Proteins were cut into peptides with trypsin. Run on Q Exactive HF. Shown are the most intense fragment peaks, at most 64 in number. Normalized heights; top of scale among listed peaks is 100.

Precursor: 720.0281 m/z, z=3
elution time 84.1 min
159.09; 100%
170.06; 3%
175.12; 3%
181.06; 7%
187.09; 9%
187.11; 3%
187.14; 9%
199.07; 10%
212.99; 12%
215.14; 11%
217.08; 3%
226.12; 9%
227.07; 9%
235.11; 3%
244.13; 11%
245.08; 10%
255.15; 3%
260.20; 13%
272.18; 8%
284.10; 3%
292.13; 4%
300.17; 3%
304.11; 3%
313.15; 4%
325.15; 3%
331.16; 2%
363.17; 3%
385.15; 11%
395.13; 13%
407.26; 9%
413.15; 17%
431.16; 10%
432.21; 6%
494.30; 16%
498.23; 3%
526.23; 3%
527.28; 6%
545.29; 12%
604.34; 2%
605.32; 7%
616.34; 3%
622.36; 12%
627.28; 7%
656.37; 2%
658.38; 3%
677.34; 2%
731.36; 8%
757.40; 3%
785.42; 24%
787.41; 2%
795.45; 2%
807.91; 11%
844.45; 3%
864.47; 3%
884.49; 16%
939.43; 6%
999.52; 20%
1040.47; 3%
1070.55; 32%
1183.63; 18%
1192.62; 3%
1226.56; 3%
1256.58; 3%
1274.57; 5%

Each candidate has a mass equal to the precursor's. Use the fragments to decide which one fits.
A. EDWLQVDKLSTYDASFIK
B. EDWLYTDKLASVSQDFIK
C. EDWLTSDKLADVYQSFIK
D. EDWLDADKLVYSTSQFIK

Option: C; peptide: EDWLTSDKLADVYQSFIK.

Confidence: 0.99
Fragment matches:
ion	m/z
immonium W	159.09
internal-LT-28	187.14
internal-LT	215.14
a2	217.08
b2-18	227.07
internal-SF	235.11
internal-DK	244.13
b2	245.08
y2	260.20
internal-YQ	292.13
internal-TSD	304.11
internal-SDK-18	313.15
internal-SDK	331.16
internal-QSF	363.17
y3	407.26
b3-18	413.15
b3	431.16
internal-TSDK	432.21
y4	494.30
b4-18	526.23
y5-18	604.34
y5-17	605.32
y5	622.36
b5-18	627.28
y11^2+	656.37
y13^2+	757.40
y6	785.42
y14^2+	807.91
y15^2+	864.47
y7	884.49
y8	999.52
y9	1070.55
y10	1183.63
b11-18	1256.58
b11	1274.57